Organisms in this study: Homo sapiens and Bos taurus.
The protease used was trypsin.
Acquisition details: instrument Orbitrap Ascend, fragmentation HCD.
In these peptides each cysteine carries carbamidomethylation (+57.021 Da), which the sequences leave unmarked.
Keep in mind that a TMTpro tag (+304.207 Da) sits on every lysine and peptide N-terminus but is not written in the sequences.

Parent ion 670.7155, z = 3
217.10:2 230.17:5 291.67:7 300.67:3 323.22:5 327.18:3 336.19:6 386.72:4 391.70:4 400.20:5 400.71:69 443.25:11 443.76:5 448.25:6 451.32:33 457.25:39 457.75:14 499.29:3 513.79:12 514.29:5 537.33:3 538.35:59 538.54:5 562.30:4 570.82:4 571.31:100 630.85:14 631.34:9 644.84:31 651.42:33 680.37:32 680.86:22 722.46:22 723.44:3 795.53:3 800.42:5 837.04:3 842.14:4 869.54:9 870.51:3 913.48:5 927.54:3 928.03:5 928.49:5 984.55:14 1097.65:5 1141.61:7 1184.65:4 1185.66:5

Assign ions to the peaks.
291.67 b3-H2O++, 300.67 b3++, 327.18 b4-H2O++, 336.19 b4++, 391.70 b5-H2O++, 400.71 b5++, 448.25 b6-H2O++, 451.32 y1, 457.25 b6++, 499.29 b2, 513.79 b7++, 538.35 y2, 562.30 b8-H2O++, 571.31 b8++, 644.84 b9++, 651.42 y3, 680.37 b10++, 722.46 y4, 800.42 b5, 869.54 y5, 913.48 b6, 984.55 y6, 1097.65 y7, 1141.61 b8

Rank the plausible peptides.
GHTAEILDFALSK (very high, 99%)

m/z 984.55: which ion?
The peak at m/z 984.55 comes from y6, that is, the last 6 residues (DFALSK), charge 1+.

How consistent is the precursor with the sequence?
Compared with the calculated m/z (670.7220), the error amounts to -9.7 ppm.